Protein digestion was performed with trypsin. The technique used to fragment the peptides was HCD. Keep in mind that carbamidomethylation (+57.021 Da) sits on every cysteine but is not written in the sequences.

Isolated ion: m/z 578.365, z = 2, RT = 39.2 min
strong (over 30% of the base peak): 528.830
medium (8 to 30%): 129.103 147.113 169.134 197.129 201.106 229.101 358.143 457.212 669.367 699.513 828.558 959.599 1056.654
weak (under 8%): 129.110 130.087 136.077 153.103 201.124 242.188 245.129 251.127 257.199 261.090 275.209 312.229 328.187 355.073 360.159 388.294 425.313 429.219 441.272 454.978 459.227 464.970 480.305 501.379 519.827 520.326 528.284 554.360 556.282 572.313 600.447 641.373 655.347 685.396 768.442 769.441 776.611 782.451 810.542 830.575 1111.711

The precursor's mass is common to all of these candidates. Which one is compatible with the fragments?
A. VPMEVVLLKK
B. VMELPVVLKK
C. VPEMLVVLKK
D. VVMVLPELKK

The peptide is VPMEVVLLKK (A).

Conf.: firm, 99%
Identified fragments: 129.103: y_1-H2O, 130.087: y_1-NH3, 147.113: y_1, 169.134: a_2, 197.129: b_2, 201.106: internal PM-CO, 229.101: internal PM, 242.188: internal LK, 257.199: y_2-H2O, 261.090: internal ME, 275.209: y_2, 312.229: internal VVL, 328.187: internal EVV, 358.143: internal PME, 360.159: internal MEV, 388.294: y_3, 425.313: internal VVLL, 429.219: a_4, 441.272: internal EVVL, 457.212: b_4, 459.227: internal MEVV, 480.305: y_8²⁺, 501.379: y_4, 519.827: y_9-H2O²⁺, 520.326: y_9-H2O²⁺ iso1, 528.284: a_5, 528.830: y_9²⁺, 556.282: b_5, 600.447: y_5, 655.347: b_6, 669.367: internal PMEVVL, 699.513: y_6, 768.442: b_7, 810.542: y_7-H2O, 828.558: y_7, 959.599: y_8, 1056.654: y_9